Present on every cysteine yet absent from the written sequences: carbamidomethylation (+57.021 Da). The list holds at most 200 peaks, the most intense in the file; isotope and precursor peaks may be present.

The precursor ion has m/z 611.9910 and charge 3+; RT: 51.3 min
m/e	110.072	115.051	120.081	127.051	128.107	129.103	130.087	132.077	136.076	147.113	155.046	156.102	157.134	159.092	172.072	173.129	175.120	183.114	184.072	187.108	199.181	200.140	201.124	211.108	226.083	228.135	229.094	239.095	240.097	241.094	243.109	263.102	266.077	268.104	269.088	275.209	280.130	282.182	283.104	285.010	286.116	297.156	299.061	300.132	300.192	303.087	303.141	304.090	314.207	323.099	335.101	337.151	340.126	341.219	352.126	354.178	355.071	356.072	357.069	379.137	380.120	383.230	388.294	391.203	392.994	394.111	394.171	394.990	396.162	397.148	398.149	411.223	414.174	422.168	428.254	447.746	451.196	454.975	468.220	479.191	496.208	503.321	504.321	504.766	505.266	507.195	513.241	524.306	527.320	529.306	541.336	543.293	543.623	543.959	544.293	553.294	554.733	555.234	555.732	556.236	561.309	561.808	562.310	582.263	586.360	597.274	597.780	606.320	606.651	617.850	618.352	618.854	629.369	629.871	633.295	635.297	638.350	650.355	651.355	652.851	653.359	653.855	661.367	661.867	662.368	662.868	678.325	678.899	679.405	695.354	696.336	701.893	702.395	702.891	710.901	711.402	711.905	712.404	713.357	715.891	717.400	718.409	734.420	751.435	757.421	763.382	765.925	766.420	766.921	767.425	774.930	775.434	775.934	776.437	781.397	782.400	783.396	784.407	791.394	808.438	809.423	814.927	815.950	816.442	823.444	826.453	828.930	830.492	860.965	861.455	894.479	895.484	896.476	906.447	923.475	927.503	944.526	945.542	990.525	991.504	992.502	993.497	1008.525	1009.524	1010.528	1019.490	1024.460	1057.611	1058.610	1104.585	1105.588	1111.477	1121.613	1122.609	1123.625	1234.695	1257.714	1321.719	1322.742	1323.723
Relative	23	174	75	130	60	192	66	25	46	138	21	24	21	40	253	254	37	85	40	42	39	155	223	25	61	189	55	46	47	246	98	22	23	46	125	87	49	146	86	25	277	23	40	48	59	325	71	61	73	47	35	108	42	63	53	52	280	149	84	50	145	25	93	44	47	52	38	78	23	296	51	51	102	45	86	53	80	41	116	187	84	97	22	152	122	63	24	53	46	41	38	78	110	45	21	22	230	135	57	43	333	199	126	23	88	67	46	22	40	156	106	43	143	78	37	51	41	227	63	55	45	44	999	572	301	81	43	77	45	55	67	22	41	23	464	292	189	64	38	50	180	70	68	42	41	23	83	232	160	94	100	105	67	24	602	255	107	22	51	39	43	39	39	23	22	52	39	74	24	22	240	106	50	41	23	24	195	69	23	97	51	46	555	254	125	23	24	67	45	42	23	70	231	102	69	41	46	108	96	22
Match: GGGNQVSLLNIMM(ox)DLKK 98%
Mods: oxidation on M13
Elemental formula: C77H136N22O25S2
Theoretical neutral mass: 1832.9488 Da
Matched intensity: 70%
Neutral mass: 1832.951 Da
Residues the ladder does not order: none
Explained peaks: [(661.367, "y_11++"), (781.397, "y_6+"), (661.867, "y_11++ M+1"), (1008.525, "y_8+"), (710.901, "y_12++"), (561.309, "y_9++"), (662.368, "y_11++ M+2"), (397.148, "b_5-NH3+"), (711.402, "y_12++ M+1"), (286.116, "b_4+"), (782.400, "y_6+ M+1"), (173.129, "internal SL-CO"), (1009.524, "y_8+ M+1"), (172.072, "b_3+"), (894.479, "y_7+"), (766.420, "y_13-NH3++"), (1121.613, "y_9+"), (650.355, "y_5+"), (201.124, "internal SL"), (561.808, "y_9++ M+1"), (944.526, "y_8-CH4SO+"), (129.103, "y_1-H2O+"), (711.905, "y_12++ M+2"), (228.135, "internal QV"), (717.400, "y_6-CH4SO+"), (115.051, "b_2+"), (766.921, "y_13-NH3++ M+1"), (617.850, "y_10++"), (200.140, "internal QV-CO"), (504.766, "y_8++"), (282.182, "internal VSL-H2O"), (629.369, "y_11-CH4SO++"), (147.113, "y_1+"), (562.310, "y_9++ M+2"), (269.088, "b_4-NH3+"), (1010.528, "y_8+ M+2"), (505.266, "y_8++ M+1"), (1321.719, "y_11+"), (783.396, "y_6+ M+2"), (618.352, "y_10++ M+1"), (895.484, "y_7+ M+1"), (775.434, "y_13++ M+1"), (1122.609, "y_9+ M+1"), (414.174, "b_5+"), (774.930, "y_13++"), (243.109, "internal NQ"), (503.321, "y_4+"), (991.504, "y_8-NH3+"), (767.425, "y_13-NH3++ M+2"), (388.294, "y_3+"), (586.360, "y_5-CH4SO+"), (275.209, "y_2+"), (428.254, "internal QVSL"), (183.114, "internal SL-H2O"), (765.925, "y_13-H2O++"), (662.868, "y_11++ M+3"), (629.871, "y_11-CH4SO++ M+1"), (678.899, "y_12-CH4SO++"), (314.207, "internal SLL"), (718.409, "y_6-CH4SO+ M+1"), (696.336, "b_8-NH3+"), (1057.611, "y_9-CH4SO+"), (775.934, "y_13++ M+2"), (130.087, "y_1-NH3+"), (712.404, "y_12++ M+3"), (651.355, "y_5+ M+1"), (341.219, "internal LLN"), (507.195, "internal IMM(ox)D"), (300.192, "internal VSL"), (695.354, "b_8-H2O+"), (229.094, "internal GGN"), (652.851, "y_11-NH3++"), (447.746, "y_7++"), (826.453, "b_9+"), (394.111, "internal MM(ox)D"), (398.149, "b_5-NH3+ M+1"), (992.502, "y_8-NH3+ M+1"), (300.132, "internal GNQ"), (268.104, "b_4-H2O+"), (993.497, "y_8-NH3+ M+2"), (1058.610, "y_9-CH4SO+ M+1"), (679.405, "y_12-CH4SO++ M+1"), (391.203, "y_6++"), (618.854, "y_10++ M+2"), (809.423, "b_9-NH3+"), (187.108, "internal VS"), (1104.585, "y_9-NH3+"), (1234.695, "y_10+"), (529.306, "y_9-CH4SO++"), (606.651, "prec-NH3+++ M+1"), (808.438, "b_9-H2O+"), (713.357, "b_8+"), (513.241, "b_6+"), (776.437, "y_13++ M+3"), (1105.588, "y_9-NH3+ M+1"), (396.162, "b_5-H2O+"), (763.382, "y_6-H2O+"), (582.263, "b_7-H2O+"), (606.320, "prec-NH3+++"), (784.407, "y_6+ M+3"), (701.893, "y_12-H2O++"), (823.444, "y_14-NH3++"), (504.321, "y_4+ M+1")]

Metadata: Species sampled: Homo sapiens. Proteolysis was carried out with trypsin. The method of fragmentation was HCD.